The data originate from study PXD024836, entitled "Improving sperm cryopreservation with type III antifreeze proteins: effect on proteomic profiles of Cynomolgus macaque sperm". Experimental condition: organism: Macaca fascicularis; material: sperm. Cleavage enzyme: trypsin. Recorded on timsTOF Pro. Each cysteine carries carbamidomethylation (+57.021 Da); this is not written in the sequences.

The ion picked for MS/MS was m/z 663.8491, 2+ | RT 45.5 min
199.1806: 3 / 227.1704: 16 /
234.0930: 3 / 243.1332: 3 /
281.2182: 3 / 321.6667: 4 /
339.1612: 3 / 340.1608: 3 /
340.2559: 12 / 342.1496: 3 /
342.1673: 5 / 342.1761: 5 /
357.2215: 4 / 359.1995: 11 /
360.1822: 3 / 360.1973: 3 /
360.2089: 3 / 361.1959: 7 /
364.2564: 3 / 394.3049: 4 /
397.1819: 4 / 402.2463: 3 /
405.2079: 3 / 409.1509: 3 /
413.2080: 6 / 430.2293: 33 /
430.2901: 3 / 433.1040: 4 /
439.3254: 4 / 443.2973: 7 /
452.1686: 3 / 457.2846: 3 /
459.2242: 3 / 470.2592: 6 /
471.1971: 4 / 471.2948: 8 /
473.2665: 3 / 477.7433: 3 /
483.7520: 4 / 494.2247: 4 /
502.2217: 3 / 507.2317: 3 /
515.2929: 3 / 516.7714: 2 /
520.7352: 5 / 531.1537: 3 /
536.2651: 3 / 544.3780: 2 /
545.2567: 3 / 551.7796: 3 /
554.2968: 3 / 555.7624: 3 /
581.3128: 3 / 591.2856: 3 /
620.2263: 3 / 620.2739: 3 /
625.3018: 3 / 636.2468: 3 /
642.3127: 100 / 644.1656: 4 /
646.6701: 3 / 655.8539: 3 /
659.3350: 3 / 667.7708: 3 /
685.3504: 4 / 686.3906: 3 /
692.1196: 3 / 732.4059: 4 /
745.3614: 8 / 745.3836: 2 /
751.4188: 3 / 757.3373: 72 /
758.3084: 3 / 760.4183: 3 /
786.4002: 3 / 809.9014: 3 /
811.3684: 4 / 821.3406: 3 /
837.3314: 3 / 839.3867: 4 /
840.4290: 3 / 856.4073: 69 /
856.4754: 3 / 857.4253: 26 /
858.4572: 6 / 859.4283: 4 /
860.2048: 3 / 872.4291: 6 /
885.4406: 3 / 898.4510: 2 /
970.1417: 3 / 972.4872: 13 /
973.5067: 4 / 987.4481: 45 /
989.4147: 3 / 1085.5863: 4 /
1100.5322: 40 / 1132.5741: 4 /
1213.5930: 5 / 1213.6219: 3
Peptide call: ILLMVDPDAPSR
Assignment confidence: 99%
Modified residues: none | Elemental formula: C58H99N15O18S | Share of listed intensity explained: 54% | Cleavages seen: 8 of 11 | Neutral mass: 1325.684 Da | Order not shown by the fragments: D8-A9, P10-R12
Peaks accounted for:
199.1806 a2
227.1704 b2
340.2559 b3
342.1761 y3-NH3
359.1995 y3
413.2080 y4-NH3
443.2973 a4
459.2242 internal LMVD
471.2948 b4
494.2247 y9²⁺
545.2567 y5
642.3127 y6
757.3373 y7
839.3867 y8-NH3
856.4073 y8
987.4481 y9
1100.5322 y10
1213.6219 y11